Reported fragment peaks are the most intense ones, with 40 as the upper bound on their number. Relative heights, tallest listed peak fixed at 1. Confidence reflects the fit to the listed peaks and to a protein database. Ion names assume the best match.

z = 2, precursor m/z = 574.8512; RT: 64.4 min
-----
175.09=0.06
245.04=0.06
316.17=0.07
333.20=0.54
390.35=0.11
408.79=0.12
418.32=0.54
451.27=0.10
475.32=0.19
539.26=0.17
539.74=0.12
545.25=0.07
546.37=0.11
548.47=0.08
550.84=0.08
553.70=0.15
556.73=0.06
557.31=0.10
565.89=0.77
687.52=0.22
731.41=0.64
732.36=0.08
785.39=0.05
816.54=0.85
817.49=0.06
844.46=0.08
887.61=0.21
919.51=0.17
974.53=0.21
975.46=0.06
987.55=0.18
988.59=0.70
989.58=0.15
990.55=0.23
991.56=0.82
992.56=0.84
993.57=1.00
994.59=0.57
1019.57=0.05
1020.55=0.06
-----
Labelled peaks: 175.09 y1 | 333.20 y3 | 731.41 y7 | 418.32 b1 | 475.32 b2 | 687.52 b4 | 816.54 b5 | 887.61 b6 | 974.53 b7 | 245.04 y2-NH3 | 316.17 y3-NH3 | 557.31 y5-H2O | 390.35 a1 | 546.37 a3 | 565.89 prec-H2O++ | 732.36 y7 isotope | 817.49 b5 isotope | 975.46 b7 isotope
First choice: (+304.21)-IGVLEASR (prob. 99%)
Formula: C44[13C]7H90N12[15N]2O15
Calculated monoisotopic mass: 1147.6886 Da
Error: -0.6 ppm
Matched intensity: 45%
Neutral mass: 1147.688 Da
Stretches of unproven order: V3-L4

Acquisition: Organism: Streptomyces formicae. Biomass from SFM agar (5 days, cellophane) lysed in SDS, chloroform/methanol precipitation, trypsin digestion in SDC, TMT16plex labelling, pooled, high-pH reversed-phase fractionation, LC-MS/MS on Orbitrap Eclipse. The sample: material: whole-cell biomass; medium: SFM agar; time: 5 days growth. Enzyme: trypsin. Data were collected with CID fragmentation on Orbitrap Eclipse. Fragment masses are of low resolution, good to about 0.5 m/z.